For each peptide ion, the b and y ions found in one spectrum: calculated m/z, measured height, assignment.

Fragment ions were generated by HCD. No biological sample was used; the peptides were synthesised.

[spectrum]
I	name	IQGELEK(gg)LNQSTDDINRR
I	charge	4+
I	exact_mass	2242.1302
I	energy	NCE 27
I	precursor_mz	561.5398
> 668.0031(100) "y16 3+"
> 609.7947(86) "y10 2+"
> 666.3367(66) "y11 2+"
> 605.9818(37) "y14 3+"
> 787.4057(36) "y12 2+"
> 242.1499(32) "b2"
> 851.9270(32) "y13 2+"
> 552.7733(30) "y9 2+"
> 488.7440(27) "y8 2+"
> 908.4690(18) "y14 2+"
> 710.6893(16) "y17 3+"
> 648.9960(13) "y15 3+"
> 525.2729(11) "y12 3+"
> 337.1906(10) "y5 2+"
> 568.2871(10) "y13 3+"
> 279.6772(9) "y4 2+"
> 788.4009(9) "y6"
> 843.4025(8) "b14 2+"
> 428.2140(6) "b4"
> 445.2279(6) "y7 2+"
> 670.3406(5) "b6"
> 673.3740(4) "y5"
> 299.1714(3) "b3"
> 541.2980(3) "b5"
> 912.4785(3) "b7"
> 175.1190(2) "y1"
> 444.5602(2) "y11 3+"
> 456.7429(2) "b7 2+"
> 558.3470(2) "y4"
> 899.9445(2) "b15 2+"
> 972.9903(2) "y15 2+"
> 394.7041(1) "y6 2+"
> 406.8656(1) "y10 3+"
> 634.3357(1) "b10 2+"
> 1001.5010(1) "y16 2+"
> 1025.5626(1) "b8"

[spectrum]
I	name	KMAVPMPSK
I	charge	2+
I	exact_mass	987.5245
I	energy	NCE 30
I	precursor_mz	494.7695
> 559.2908(100) "y5"
> 331.1976(89) "y3"
> 729.3964(52) "y7"
> 860.4368(49) "y8"
> 658.3593(34) "y6"
> 147.1128(25) "y1"
> 430.2483(19) "b4"
> 234.1448(13) "y2"
> 260.1427(7) "b2"
> 462.2381(7) "y4"
> 842.4263(7) "b8"
> 527.3010(2) "b5"
> 755.3943(2) "b7"
> 430.7221(1) "y8 2+"

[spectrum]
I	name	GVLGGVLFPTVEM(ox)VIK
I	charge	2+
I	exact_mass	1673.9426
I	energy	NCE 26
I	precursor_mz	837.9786
> 932.5121(100) "y8"
> 1079.5806(62) "y9"
> 1192.6646(54) "y10"
> 483.2926(27) "b6"
> 596.3766(18) "b7"
> 743.4450(16) "b8"
> 327.2027(13) "b4"
> 384.2242(13) "b5"
> 1405.7760(8) "y13"
> 270.1812(7) "b3"
> 1291.7330(6) "y11"
> 1348.7545(6) "y12"
> 635.3433(4) "y5"
> 157.0972(3) "b2"
> 466.7597(3) "y8 2+"
> 540.2939(3) "y9 2+"
> 759.9337(3) "y14 2+"
> 260.1969(2) "y2"
> 506.3007(2) "y4"
> 835.4594(2) "y7"
> 147.1128(1) "y1"
> 734.4117(1) "y6"

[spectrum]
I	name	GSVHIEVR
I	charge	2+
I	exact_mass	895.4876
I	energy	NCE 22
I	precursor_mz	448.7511
> 327.1901(100) "y5 2+"
> 516.3140(47) "y4"
> 653.3729(36) "y5"
> 274.1874(34) "y2"
> 376.7243(33) "y6 2+"
> 623.3148(26) "b6"
> 381.1881(24) "b4"
> 403.2299(23) "y3"
> 494.2722(13) "b5"
> 420.2403(9) "y7 2+"
> 175.1190(6) "y1"
> 722.3832(4) "b7"
> 752.4413(4) "y6"
> 145.0608(2) "b2"
> 244.1292(1) "b3"

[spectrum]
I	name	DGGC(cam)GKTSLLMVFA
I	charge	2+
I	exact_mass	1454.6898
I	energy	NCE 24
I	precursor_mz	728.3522
> 560.7599(100) "b11 2+"
> 610.2941(81) "b12 2+"
> 237.1234(79) "y2"
> 495.2397(52) "b10 2+"
> 1120.5126(46) "b11"
> 1219.5809(44) "b12"
> 989.4720(36) "b10"
> 683.8283(19) "b13 2+"
> 613.8172(14) "y11 2+"
> 336.1918(13) "y3"
> 876.3880(11) "b9"
> 467.2323(5) "y4"
> 575.2242(5) "b6"
> 1226.6272(5) "y11"
> 438.6976(4) "b9 2+"
> 390.1078(3) "b4"
> 580.3163(3) "y5"
> 676.2719(3) "b7"
> 1066.5966(2) "y10"

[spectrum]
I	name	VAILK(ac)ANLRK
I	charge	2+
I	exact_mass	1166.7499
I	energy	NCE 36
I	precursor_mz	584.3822
> 884.5676(100) "y7"
> 771.4835(94) "y6"
> 601.3780(72) "y5"
> 171.1128(40) "b2"
> 284.1969(40) "b3"
> 442.7874(38) "y7 2+"
> 997.6517(35) "y8"
> 386.2454(21) "y6 2+"
> 499.3295(18) "y8 2+"
> 530.3409(17) "y4"
> 534.8480(13) "y9 2+"
> 1068.6888(13) "y9"
> 397.2809(10) "b4"
> 303.2139(6) "y2"
> 416.2980(5) "y3"
> 147.1128(4) "y1"

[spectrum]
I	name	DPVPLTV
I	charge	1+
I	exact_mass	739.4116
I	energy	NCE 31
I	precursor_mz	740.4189
> 429.2708(100) "y4"
> 219.1339(42) "y2"
> 213.0870(26) "b2"
> 312.1554(22) "b3"
> 409.2082(15) "b4"
> 332.2180(7) "y3"
> 623.3399(5) "b6"
> 522.2922(4) "b5"
> 528.3392(4) "y5"

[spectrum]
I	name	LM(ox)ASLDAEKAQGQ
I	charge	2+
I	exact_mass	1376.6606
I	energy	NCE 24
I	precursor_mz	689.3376
> 1117.5483(100) "y11"
> 261.1267(73) "b2"
> 846.3952(67) "y8"
> 1046.5112(58) "y10"
> 332.1638(55) "b3"
> 204.0979(42) "y2"
> 959.4792(34) "y9"
> 731.3682(33) "y7"
> 1174.5773(32) "b11"
> 419.1959(28) "b4"
> 532.2800(25) "b5"
> 847.3866(25) "b8"
> 531.2885(23) "y5"
> 587.7922(23) "b11 2+"
> 660.3311(22) "y6"
> 147.0764(17) "y1"
> 647.3069(17) "b6"
> 632.7955(15) "y12 2+"
> 1231.5988(14) "b12"
> 616.3030(10) "b12 2+"
> 403.1936(9) "y4"
> 718.3440(7) "b7"
> 975.4816(6) "b9"
> 559.2778(4) "y11 2+"
> 523.7630(2) "b10 2+"
> 1264.5837(2) "y12"

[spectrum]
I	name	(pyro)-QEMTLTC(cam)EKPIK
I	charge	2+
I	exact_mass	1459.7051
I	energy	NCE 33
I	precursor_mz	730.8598
> 875.4655(100) "y7"
> 473.1701(89) "b4"
> 357.2496(82) "y3"
> 147.1128(57) "y1"
> 774.4178(51) "y6"
> 372.1224(41) "b3"
> 988.5496(36) "y8"
> 485.3446(24) "y4"
> 545.3022(21) "y9 2+"
> 1089.5973(19) "y9"
> 260.1969(18) "y2"
> 438.2364(17) "y7 2+"
> 241.0819(16) "b2"
> 586.2542(16) "b5"
> 687.3018(15) "b6"
> 494.7784(13) "y8 2+"
> 614.3872(11) "y5"
> 610.8225(7) "y10 2+"
> 601.2650(6) "b10 2+"

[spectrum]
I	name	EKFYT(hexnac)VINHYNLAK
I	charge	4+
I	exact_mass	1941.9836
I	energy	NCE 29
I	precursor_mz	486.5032
> 147.1128(100) "y1"
> 859.4421(94) "y7"
> 608.3402(53) "y5"
> 745.3992(51) "y6"
> 405.2133(45) "b3"
> 430.2247(42) "y7 2+"
> 972.5261(41) "y8"
> 373.2032(34) "y6 2+"
> 218.1499(33) "y2"
> 536.3009(33) "y9 2+"
> 459.2454(15) "y10 3+"
> 445.2769(14) "y4"
> 1071.5946(13) "y9"
> 258.1448(8) "b2"

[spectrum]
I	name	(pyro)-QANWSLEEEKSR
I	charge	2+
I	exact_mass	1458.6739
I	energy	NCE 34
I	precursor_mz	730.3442
> 977.4898(100) "y8"
> 777.3737(66) "y6"
> 890.4578(58) "y7"
> 297.1194(44) "b3"
> 648.3311(37) "y5"
> 519.2885(24) "y4"
> 390.2459(23) "y3"
> 483.1987(21) "b4"
> 262.1510(19) "y2"
> 175.1190(14) "y1"
> 489.2485(10) "y8 2+"
> 570.2307(9) "b5"
> 582.2882(8) "y9 2+"
> 1163.5691(8) "y9"
> 183.0764(5) "b2"
> 445.7325(5) "y7 2+"
> 389.1905(2) "y6 2+"

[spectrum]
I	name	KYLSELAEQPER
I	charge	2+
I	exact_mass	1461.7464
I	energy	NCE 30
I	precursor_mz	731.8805
> 1058.5112(100) "y9"
> 1171.5953(92) "y10"
> 729.3526(66) "y6"
> 842.4366(51) "y7"
> 1334.6587(40) "y11"
> 401.2143(35) "y3"
> 529.2729(34) "y4"
> 658.3155(29) "y5"
> 971.4792(29) "y8"
> 405.2496(28) "b3"
> 292.1656(27) "b2"
> 175.1190(20) "y1"
> 621.3243(14) "b5"
> 734.4083(14) "b6"
> 805.4454(9) "b7"
> 934.4880(9) "b8"
> 1062.5466(9) "b9"
> 492.2816(8) "b4"
> 304.1616(2) "y2"
> 586.3013(2) "y10 2+"
> 1288.6420(2) "b11"